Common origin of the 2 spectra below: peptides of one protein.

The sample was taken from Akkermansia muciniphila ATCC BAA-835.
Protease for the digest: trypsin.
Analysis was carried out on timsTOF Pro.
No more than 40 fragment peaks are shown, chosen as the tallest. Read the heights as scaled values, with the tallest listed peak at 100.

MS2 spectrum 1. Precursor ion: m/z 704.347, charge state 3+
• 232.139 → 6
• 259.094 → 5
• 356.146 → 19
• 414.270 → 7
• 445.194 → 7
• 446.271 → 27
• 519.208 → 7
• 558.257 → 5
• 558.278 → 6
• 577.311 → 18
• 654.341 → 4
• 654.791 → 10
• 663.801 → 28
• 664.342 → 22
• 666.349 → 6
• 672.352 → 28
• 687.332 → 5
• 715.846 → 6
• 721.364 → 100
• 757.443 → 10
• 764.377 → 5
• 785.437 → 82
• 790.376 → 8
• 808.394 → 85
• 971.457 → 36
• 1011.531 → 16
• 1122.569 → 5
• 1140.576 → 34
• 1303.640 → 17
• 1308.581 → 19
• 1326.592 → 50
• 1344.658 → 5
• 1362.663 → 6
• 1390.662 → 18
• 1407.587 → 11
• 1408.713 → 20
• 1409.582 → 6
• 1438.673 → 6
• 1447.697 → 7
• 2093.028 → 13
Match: KVSVEELPEEYSGSMTLGR [very strong]
Fragment assignments: 232.14 [y2+], 356.15 [int PEE], 414.27 [b4+], 445.19 [int SVEE], 446.27 [y4+], 519.21 [int PEEY], 577.31 [y5+], 654.34 [b6-H2O+], 654.79 [y12-H2O++], 663.80 [y12++], 664.34 [y6+], 672.35 [b6+], 721.36 [y7+], 757.44 [a7+], 785.44 [b7+], 808.39 [y8+], 971.46 [y9+], 1011.53 [b9+], 1122.57 [b10-H2O+], 1140.58 [b10+], 1303.64 [b11+], 1308.58 [y12-H2O+], 1326.59 [y12+], 1390.66 [b12+], 1447.70 [b13+]

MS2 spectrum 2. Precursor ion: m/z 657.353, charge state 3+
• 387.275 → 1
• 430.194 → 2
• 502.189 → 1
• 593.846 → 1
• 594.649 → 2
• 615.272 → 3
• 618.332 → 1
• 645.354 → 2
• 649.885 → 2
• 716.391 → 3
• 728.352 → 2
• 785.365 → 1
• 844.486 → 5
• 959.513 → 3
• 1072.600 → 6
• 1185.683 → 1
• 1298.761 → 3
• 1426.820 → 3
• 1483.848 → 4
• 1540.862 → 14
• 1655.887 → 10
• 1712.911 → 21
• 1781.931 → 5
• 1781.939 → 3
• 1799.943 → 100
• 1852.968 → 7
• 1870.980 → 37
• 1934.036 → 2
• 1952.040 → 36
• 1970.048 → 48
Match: VASGDGGQIIIDKAEEVLR [very strong]
Fragment assignments: 430.19 [b5+], 645.35 [y5+], 649.89 [y11++], 716.39 [y6+], 844.49 [y7+], 959.51 [y8+], 1072.60 [y9+], 1185.68 [y10+], 1298.76 [y11+], 1426.82 [y12+], 1483.85 [y13+], 1540.86 [y14+], 1655.89 [y15+], 1712.91 [y16+], 1781.94 [y17-H2O+], 1799.94 [y17+], 1852.97 [y18-H2O+], 1870.98 [y18+], 1970.05 [parent+]

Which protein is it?
ROK family protein (Amuc_0590, B2UPF0).

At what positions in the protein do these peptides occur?
KVSVEELPEEYSGSMTLGR (129-147), VASGDGGQIIIDKAEEVLR (409-427).

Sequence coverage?
Residue count: 38 covered of 460 total (8%).